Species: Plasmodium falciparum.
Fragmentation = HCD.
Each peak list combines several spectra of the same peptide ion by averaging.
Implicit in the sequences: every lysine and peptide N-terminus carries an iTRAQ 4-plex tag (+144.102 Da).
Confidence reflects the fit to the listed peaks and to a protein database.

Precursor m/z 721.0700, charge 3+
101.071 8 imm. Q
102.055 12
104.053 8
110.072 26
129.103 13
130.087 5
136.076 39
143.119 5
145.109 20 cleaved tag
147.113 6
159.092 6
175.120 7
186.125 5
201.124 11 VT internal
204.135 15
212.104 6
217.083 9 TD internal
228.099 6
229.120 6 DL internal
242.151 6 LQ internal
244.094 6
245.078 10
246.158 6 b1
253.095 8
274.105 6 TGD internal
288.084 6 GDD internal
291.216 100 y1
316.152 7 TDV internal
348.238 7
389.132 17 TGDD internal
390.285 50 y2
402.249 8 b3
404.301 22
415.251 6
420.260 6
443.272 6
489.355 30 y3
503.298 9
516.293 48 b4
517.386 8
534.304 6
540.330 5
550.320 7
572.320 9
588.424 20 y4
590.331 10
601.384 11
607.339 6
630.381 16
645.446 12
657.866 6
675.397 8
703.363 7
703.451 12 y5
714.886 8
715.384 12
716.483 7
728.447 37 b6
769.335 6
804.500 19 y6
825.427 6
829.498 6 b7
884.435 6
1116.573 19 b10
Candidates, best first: {"TVGNIVTGDDLQTDVVVK": "99%"}
Modifications: only the fixed ones
Molecular formula: C88[13C]6H161N23[15N]2O32
Calculated mass: 2160.1881 Da
Share of listed intensity explained: 53%
Backbone bonds with an ion: 12 of 17
Residues the ladder does not order: V2-G3, I5-V6, G8-D10, L11-Q12